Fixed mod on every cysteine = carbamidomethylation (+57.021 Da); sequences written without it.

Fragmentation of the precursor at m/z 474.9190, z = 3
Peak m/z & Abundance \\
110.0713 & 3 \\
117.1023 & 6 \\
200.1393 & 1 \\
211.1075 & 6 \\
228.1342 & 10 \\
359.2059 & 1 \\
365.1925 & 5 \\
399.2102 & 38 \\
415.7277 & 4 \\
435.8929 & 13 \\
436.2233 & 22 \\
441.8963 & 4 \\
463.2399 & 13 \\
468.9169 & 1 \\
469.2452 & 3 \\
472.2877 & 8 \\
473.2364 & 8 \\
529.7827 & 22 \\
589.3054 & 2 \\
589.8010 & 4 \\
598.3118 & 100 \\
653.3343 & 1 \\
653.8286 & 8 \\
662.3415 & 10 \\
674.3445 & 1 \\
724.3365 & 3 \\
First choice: VQHIDRSDLSPR (confident)
PTMs: none
Elemental formula: C59H99N21O20
Monoisotopic mass: 1421.7375 Da
Precursor mass error: -1.7 ppm
Backbone bonds with an ion: 8 of 11
Neutral mass: 1421.735 Da
Stretches of unproven order: S7-D8, S10-R12
Peak assignments:
  359.2059 y3
  472.2877 y4
  674.3445 y6
  415.7277 y7^2
  473.2364 y8^2
  529.7827 y9^2
  598.3118 y10^2
  399.2102 y10^3
  662.3415 y11^2
  441.8963 y11^3
  228.1342 b2
  365.1925 b3
  589.3054 y10-18^2
  589.8010 y10-17^2
  653.3343 y11-18^2
  653.8286 y11-17^2
  211.1075 b2-17
  200.1393 a2
  468.9169 precursor-18^3
  469.2452 precursor-17^3
  110.0713 immonium H

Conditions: Experimental condition: run type: standard. How were the ions fragmented? By HCD. Source: synthetic peptides.